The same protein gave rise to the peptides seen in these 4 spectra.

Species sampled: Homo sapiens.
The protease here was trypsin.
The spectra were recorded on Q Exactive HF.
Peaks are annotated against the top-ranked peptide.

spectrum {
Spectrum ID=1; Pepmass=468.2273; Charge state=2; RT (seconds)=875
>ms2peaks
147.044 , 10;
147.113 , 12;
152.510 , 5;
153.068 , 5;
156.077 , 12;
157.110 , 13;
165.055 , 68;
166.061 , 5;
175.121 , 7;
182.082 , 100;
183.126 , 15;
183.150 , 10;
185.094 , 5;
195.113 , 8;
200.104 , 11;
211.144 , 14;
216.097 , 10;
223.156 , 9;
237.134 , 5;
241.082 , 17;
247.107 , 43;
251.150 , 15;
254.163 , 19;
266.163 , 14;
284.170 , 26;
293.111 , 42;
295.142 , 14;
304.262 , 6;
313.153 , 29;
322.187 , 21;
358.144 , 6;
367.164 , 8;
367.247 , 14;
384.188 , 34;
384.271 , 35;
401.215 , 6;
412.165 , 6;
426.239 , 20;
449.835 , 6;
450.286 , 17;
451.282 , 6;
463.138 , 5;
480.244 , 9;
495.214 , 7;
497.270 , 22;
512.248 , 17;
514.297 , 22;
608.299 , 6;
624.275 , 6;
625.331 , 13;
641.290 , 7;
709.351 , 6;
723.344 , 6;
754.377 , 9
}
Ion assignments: 182.08 [y1], 183.15 [a2], 211.14 [b2], 293.11 [y2-H2O], 295.14 [int PSQ-H2O], 313.15 [int PSQ], 384.19 [int PSQA], 426.24 [b4], 480.24 [b5-NH3], 497.27 [b5], 512.25 [int PSQAQ], 608.30 [b6-NH3], 625.33 [b6], 641.29 [int PSQAQE], 754.38 [b7]
ID: IPSQAQEY, probability 95%

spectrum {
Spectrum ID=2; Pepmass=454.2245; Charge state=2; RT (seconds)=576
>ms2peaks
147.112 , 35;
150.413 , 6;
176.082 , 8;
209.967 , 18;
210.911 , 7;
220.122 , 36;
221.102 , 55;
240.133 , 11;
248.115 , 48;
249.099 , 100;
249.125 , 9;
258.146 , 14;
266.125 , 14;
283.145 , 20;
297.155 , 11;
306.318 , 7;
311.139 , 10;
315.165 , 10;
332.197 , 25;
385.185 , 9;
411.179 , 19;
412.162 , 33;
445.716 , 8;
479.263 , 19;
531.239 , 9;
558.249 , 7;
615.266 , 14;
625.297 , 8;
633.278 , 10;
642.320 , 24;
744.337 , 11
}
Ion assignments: 147.11 [y1], 240.13 [y4^2+], 248.12 [b2-H2O], 249.10 [b2-NH3], 258.15 [y2-NH3], 266.13 [b2], 283.15 [int YF-CO], 311.14 [int YF], 315.17 [y3-NH3], 332.20 [y3], 411.18 [b3-H2O], 412.16 [b3-NH3], 445.72 [p-NH3^2+], 479.26 [y4], 558.25 [b4-H2O], 615.27 [b5-H2O], 625.30 [y5-NH3], 633.28 [b5], 642.32 [y5]
ID: QHYFGQK, probability 99%

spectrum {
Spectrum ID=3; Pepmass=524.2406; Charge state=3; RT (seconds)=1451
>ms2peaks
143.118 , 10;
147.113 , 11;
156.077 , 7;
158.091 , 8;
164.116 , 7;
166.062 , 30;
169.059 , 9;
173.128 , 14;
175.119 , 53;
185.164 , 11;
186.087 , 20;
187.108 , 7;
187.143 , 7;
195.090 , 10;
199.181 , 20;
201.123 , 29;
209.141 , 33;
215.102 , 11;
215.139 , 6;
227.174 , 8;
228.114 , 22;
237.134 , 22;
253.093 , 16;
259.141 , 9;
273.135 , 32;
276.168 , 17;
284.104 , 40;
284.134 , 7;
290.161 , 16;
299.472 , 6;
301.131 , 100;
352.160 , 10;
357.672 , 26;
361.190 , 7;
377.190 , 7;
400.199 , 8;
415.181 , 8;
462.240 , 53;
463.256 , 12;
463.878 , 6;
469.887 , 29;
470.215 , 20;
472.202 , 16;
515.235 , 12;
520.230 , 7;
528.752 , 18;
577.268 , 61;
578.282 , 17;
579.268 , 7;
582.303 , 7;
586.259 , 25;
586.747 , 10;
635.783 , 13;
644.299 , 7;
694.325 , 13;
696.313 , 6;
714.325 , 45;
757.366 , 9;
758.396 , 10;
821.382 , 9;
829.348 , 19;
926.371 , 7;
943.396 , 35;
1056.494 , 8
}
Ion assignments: 158.09 [y1-NH3], 175.12 [y1], 187.11 [int VD-CO], 209.14 [int HV-CO], 215.10 [int VD], 237.13 [int HV], 253.09 [int DH], 259.14 [y2-NH3], 273.14 [a2], 276.17 [y2], 301.13 [b2], 352.16 [int HVD], 357.67 [y5^2+], 400.20 [b3], 415.18 [y6^2+], 462.24 [y3], 472.20 [y7^2+], 520.23 [y8-NH3^2+], 528.75 [y8^2+], 577.27 [y4], 586.26 [y9^2+], 635.78 [y10^2+], 696.31 [y5-H2O], 714.33 [y5], 829.35 [y6], 926.37 [y7-NH3], 943.40 [y7], 1056.49 [y8]
ID: YHVDINDHDWTR, probability 99%

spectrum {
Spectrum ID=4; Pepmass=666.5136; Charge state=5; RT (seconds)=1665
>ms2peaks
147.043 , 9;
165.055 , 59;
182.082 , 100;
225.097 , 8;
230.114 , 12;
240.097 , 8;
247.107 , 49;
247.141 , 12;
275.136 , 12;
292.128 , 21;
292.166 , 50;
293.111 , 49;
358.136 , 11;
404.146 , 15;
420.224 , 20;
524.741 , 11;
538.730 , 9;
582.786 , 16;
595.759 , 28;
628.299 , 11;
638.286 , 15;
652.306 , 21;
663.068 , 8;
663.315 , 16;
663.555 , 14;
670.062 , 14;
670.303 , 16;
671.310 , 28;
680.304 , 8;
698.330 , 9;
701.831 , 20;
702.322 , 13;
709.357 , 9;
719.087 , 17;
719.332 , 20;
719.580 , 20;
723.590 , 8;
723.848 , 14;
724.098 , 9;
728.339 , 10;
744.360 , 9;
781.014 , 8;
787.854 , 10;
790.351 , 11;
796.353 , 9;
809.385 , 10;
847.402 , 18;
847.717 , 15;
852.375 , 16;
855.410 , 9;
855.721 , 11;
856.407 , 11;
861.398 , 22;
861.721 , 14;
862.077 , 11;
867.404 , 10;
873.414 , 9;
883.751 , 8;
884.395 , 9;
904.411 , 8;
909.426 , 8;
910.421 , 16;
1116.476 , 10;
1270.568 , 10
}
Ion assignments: 182.08 [y1], 275.14 [b4^2+], 292.13 [y2-H2O], 292.17 [b2], 293.11 [y2-NH3], 420.22 [b3], 538.73 [b9^2+], 595.76 [b10^2+], 628.30 [b16^3+], 652.31 [b11^2+], 671.31 [b17^3+], 701.83 [b12^2+], 847.40 [b22^3+], 852.38 [b7], 873.41 [b15^2+], 904.41 [y7], 1270.57 [b22^2+]
ID: YKQESSESHNIVITEHEVAQDDHLTQQY, probability 99%

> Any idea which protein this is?
Semenogelin-2 (SEMG2, Q02383).

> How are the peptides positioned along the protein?
QHYFGQK (46-52), YHVDINDHDWTR (69-80), IPSQAQEY (392-399), YKQESSESHNIVITEHEVAQDDHLTQQY (546-573).

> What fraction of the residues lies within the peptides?
55 out of 582 residues (9%).